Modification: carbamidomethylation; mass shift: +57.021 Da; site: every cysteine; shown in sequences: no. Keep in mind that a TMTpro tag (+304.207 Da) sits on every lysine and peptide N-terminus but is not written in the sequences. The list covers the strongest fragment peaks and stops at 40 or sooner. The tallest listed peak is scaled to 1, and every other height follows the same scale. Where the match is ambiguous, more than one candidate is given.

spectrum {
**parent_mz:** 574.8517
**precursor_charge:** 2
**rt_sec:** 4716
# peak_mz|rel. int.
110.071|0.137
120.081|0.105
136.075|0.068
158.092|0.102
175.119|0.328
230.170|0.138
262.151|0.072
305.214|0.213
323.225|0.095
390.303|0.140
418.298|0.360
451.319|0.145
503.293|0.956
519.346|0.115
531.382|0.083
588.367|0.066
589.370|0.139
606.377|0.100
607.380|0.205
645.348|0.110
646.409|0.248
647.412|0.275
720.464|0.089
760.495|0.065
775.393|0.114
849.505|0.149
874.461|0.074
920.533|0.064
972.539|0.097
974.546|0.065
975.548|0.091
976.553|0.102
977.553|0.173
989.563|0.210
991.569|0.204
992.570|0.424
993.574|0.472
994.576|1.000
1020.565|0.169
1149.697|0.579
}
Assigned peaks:
  175.119 y1 +R
  262.151 y2 +S
  503.293 y4 +LQ
  418.298 b1 +L
  531.382 b2 +L
  646.409 b3 +D
  158.092 y1-NH3
  390.303 a1
  305.214 tag ion
Putative peptide: LLDLQSR (very likely)
PTMs: only the fixed ones
Molecular formula: C44[13C]7H90N12[15N]2O15
Calculated monoisotopic mass: 1147.6886 Da
Error: +0.2 ppm
Bonds covered: 5 of 6
Protein match: Protein Niban 1 (Niban1, Q3UW53)
Position in protein: 419-425
Precursor neutral mass: 1147.689 Da
Residues the ladder does not order: L4-Q5

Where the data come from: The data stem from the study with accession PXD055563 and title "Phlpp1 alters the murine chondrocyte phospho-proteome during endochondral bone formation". Taxon: Mus musculus. Recorded for this sample: material: chondrocytes; extract: total protein (unenriched); fraction: 12. Peptides were produced with trypsin as the protease. These spectra were measured on Orbitrap Fusion Lumos.